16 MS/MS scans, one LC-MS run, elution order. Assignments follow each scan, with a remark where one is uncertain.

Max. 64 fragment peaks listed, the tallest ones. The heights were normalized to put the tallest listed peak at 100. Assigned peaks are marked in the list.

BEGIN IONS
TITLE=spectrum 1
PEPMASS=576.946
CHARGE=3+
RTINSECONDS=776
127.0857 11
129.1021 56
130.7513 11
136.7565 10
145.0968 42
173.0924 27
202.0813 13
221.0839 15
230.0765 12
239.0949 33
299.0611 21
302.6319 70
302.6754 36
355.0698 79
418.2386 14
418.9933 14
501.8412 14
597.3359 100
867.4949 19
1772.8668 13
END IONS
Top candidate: no confident match

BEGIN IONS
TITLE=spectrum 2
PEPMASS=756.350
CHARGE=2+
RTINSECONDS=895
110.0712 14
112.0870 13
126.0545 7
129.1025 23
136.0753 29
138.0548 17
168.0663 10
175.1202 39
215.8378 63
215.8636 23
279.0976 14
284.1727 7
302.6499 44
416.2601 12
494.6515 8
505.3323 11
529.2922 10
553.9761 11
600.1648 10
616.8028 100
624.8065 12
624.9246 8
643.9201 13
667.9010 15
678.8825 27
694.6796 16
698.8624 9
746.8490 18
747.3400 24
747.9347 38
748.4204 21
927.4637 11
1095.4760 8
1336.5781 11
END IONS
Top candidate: unknown

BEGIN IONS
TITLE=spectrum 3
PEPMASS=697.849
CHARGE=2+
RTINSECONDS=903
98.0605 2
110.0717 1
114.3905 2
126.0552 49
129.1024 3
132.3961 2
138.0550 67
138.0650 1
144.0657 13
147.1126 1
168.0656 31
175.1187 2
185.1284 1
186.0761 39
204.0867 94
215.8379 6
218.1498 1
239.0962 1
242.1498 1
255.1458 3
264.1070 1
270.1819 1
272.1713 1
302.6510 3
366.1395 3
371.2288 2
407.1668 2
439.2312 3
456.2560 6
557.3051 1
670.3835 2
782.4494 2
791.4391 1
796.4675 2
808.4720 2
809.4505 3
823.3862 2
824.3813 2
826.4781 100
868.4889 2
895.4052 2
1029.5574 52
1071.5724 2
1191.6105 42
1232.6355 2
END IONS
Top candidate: unidentified

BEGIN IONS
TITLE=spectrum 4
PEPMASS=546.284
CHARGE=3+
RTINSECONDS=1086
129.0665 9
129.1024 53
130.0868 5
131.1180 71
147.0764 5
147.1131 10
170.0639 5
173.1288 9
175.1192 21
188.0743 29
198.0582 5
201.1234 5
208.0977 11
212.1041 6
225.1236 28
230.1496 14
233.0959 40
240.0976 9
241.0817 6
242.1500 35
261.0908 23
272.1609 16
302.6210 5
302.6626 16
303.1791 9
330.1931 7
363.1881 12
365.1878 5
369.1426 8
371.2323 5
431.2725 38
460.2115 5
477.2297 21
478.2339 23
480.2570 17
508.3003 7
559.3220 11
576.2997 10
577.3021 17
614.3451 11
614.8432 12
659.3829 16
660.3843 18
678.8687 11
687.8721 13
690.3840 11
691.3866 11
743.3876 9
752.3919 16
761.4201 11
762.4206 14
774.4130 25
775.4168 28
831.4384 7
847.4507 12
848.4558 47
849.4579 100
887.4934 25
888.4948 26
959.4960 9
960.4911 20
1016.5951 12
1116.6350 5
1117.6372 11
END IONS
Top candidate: unidentified

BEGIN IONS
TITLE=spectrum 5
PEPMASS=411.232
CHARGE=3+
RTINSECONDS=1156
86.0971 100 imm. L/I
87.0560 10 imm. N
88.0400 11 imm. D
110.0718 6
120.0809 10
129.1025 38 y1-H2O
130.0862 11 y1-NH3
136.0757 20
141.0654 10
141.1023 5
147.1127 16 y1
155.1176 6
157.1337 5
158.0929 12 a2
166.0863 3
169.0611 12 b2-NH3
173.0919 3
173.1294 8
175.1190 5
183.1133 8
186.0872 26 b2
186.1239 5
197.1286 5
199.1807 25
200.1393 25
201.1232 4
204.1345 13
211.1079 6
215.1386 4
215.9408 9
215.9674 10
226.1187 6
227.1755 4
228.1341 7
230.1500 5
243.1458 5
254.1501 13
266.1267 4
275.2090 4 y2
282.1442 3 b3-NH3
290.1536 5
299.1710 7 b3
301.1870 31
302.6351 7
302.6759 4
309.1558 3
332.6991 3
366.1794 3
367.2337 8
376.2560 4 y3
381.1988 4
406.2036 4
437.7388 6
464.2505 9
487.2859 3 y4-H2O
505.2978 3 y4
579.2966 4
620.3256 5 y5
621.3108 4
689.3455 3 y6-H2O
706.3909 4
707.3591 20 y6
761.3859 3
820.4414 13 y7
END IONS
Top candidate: ANIILSDETKK 0.90
Theoretical neutral mass: 1230.6820 Da; Bonds covered: 9 of 10

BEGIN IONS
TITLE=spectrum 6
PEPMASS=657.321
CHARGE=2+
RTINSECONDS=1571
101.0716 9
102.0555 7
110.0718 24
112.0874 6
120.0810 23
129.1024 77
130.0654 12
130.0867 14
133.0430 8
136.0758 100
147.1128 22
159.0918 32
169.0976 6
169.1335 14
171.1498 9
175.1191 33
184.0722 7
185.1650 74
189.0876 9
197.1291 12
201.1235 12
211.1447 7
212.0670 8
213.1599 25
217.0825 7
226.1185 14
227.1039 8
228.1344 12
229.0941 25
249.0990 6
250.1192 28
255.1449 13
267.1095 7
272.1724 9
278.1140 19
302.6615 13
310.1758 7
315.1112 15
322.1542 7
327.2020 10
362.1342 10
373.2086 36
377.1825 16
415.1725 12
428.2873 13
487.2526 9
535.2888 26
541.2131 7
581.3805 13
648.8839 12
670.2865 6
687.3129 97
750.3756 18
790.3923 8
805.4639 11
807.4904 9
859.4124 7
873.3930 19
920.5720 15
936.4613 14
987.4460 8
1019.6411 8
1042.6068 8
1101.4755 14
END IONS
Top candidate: none found

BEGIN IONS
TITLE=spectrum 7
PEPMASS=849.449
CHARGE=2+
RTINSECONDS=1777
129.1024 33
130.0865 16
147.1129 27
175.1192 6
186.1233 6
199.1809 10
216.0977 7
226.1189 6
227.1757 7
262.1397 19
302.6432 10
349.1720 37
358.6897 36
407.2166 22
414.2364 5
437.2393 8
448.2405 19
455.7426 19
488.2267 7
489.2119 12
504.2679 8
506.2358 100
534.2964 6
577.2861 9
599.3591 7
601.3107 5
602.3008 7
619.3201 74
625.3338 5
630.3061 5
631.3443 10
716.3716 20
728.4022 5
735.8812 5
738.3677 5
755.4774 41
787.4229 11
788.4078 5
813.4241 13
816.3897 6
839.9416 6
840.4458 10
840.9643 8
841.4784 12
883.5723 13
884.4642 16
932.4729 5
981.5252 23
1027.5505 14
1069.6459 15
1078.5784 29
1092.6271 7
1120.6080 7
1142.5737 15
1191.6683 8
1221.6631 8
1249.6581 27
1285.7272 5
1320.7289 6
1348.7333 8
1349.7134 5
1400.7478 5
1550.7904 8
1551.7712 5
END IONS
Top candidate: no confident match

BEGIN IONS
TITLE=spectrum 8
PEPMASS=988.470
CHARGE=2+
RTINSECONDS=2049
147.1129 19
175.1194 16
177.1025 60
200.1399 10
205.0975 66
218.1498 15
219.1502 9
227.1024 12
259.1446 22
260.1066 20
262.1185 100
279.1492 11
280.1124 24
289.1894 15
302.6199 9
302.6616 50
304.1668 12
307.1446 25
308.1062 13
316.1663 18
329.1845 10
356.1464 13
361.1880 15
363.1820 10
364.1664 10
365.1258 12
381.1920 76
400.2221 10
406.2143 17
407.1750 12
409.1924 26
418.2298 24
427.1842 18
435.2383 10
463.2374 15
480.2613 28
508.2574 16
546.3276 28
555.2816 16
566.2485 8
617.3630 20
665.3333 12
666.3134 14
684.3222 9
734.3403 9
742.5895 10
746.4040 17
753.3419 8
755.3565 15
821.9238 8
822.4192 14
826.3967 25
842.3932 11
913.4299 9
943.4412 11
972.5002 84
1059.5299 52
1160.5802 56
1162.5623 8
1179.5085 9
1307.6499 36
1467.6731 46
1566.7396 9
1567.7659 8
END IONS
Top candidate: unknown

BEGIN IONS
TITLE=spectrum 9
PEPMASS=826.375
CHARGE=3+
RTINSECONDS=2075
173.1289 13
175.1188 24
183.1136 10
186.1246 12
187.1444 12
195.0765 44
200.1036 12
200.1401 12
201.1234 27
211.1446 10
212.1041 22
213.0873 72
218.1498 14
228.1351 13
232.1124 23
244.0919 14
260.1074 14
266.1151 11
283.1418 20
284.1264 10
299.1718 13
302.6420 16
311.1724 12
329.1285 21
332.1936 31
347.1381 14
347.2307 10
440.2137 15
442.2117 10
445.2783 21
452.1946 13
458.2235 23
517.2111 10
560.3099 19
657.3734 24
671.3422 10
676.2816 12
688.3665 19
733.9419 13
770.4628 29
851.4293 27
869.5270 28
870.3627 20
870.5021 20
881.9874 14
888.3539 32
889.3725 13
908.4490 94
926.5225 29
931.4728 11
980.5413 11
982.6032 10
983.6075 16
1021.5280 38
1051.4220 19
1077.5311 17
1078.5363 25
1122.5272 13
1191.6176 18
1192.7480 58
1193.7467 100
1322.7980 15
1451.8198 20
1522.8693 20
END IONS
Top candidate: no peptide assigned

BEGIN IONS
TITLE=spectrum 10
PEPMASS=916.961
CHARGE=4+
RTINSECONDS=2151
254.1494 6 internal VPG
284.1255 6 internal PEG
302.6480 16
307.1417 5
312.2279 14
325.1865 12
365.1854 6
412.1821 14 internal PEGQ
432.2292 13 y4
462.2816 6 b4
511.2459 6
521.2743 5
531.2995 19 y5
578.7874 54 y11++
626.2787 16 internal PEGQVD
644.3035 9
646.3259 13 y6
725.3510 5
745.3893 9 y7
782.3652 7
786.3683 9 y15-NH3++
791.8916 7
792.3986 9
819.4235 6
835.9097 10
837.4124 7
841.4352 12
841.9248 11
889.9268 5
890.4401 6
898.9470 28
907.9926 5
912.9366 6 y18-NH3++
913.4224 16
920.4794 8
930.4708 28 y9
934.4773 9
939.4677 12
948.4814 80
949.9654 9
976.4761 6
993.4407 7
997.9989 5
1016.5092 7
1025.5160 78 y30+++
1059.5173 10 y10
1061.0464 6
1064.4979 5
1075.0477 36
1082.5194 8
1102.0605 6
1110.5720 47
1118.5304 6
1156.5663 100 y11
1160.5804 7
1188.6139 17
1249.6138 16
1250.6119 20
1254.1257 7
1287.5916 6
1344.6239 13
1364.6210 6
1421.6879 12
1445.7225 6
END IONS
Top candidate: KPHVEVGTPEVEAHVDVPGVEVGM[+15.9949]PEGQVDVGMPK 0.50; alternatively KPHVEVGTPEVEAHVDVP[+15.9949]GVEVGMPEGQVDVGMPK 0.25; alternatively KPHVEVGTPEVEAH[+15.9949]VDVPGVEVGMPEGQVDVGMPK 0.10
The peaks do not settle the modification site.

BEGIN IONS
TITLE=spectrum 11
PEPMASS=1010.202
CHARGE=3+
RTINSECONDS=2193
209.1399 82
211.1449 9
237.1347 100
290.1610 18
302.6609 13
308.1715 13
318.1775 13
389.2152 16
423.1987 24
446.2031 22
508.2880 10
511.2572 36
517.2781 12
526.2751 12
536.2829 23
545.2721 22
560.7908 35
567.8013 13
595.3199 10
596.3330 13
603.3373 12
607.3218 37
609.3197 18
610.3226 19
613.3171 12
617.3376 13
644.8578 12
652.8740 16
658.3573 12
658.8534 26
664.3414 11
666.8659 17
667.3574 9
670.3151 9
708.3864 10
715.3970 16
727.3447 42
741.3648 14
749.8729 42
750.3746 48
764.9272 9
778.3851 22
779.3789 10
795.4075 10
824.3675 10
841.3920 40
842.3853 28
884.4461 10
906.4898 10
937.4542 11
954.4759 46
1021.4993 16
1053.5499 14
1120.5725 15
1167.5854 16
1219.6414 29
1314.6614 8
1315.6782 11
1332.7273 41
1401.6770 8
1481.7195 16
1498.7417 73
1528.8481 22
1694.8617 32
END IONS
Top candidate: not identified
Some peaks fit a peptide that may have been co-isolated: HVADLAGNKDVVLPVPSFNVLNGGSHAGNK/3 at m/z 1009.53, with b2 237.1347, b3 308.1715, y3 318.1775, y4 389.2152, b4 423.1987, y5 526.2751, b5 536.2829, b6 607.3218, b7 664.3414, y8 727.3447, b8 778.3851, y9 841.3920, y10 954.4759, b10 1021.4993, y11 1053.5499, b11 1120.5725, y12 1167.5854, b12 1219.6414, y13 1314.6614, b13 1332.7273, y15 1498.7417, b15 1528.8481, y17 1694.8617

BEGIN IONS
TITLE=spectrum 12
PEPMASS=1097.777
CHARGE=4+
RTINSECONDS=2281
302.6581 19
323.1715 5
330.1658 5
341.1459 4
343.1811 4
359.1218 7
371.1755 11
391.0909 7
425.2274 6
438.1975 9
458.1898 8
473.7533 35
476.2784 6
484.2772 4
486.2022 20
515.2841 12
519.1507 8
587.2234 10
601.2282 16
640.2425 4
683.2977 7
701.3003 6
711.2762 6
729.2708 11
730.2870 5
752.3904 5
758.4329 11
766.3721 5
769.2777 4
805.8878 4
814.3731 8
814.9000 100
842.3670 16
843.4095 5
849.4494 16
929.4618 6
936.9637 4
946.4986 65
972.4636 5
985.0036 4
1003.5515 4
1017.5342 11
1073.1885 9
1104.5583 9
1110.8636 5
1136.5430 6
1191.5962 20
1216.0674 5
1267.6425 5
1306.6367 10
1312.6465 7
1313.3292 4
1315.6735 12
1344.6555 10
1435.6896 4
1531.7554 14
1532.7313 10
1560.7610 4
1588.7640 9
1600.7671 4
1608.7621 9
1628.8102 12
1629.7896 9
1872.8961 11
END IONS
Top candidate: not identified

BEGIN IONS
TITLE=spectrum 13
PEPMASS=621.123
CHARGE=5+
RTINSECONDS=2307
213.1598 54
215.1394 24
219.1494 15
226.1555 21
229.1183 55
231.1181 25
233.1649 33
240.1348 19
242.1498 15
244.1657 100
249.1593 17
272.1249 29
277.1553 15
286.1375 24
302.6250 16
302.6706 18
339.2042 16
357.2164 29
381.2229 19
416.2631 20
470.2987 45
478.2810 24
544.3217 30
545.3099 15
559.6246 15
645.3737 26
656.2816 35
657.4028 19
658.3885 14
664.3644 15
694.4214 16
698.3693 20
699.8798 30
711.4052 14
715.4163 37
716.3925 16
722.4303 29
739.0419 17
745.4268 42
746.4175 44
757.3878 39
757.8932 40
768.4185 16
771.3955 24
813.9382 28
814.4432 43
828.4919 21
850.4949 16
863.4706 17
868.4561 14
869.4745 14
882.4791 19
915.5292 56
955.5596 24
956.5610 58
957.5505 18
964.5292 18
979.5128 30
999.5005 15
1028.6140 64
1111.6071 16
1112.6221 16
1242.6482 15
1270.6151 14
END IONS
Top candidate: not identified

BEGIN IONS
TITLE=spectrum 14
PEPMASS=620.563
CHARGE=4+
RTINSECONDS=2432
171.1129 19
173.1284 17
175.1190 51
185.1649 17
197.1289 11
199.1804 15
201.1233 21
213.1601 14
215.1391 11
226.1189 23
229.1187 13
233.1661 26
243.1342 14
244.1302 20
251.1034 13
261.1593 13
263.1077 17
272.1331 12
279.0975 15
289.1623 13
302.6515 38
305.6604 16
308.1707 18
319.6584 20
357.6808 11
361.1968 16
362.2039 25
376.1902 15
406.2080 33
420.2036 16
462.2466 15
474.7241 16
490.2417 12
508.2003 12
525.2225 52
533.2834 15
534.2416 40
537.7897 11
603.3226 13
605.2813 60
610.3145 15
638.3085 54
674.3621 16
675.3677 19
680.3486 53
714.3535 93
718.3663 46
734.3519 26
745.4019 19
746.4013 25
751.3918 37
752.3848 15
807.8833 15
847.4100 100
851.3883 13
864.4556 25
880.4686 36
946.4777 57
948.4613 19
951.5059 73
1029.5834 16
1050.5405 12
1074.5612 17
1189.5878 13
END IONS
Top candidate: not identified
Some peaks fit a peptide that may have been co-isolated: GRPTSTNPVASIFAWTR/3 at m/z 620.99, with y1 175.1190, y3 462.2466, y4 533.2834, y5 680.3486, b7 714.3535, y7 880.4686, y8 951.5059

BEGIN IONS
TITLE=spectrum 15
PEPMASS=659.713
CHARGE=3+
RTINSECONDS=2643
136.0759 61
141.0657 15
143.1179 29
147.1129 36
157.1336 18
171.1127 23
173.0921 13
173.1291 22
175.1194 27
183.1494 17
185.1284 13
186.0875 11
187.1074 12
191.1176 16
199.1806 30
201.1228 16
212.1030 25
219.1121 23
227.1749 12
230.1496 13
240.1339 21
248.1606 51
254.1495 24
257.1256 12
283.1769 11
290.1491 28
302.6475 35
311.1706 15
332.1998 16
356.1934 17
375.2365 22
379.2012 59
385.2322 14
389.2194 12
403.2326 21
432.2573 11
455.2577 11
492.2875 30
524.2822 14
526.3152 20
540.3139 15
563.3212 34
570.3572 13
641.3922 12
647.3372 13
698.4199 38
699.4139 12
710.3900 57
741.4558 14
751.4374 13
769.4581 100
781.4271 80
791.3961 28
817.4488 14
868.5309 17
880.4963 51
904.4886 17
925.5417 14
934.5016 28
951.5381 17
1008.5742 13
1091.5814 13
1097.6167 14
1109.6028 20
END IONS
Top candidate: none found

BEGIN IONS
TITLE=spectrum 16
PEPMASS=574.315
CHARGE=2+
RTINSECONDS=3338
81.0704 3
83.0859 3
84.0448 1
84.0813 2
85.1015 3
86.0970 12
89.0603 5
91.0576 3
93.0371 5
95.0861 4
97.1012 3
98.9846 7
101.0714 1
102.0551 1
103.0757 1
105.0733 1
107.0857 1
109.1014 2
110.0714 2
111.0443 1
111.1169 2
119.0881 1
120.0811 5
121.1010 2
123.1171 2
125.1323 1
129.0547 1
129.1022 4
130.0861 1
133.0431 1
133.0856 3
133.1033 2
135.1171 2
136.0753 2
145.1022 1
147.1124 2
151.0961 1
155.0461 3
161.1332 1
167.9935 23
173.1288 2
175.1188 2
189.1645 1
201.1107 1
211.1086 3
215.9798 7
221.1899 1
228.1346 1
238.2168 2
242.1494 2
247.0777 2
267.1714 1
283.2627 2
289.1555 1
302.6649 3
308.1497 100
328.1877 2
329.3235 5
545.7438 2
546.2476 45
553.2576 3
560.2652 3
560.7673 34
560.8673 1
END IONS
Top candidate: unknown

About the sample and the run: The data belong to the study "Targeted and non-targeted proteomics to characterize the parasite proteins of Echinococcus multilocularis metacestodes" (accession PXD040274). The analysed material came from Echinococcus multilocularis. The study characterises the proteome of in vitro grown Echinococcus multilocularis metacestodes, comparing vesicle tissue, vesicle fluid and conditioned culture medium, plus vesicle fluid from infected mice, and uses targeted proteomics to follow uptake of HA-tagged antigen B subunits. Sample details: material: metacestode vesicle tissue; method: nanoLC C18, Q Exactive, data-dependent label-free. The peptides result from digestion with trypsin. Fragmentation mode: HCD.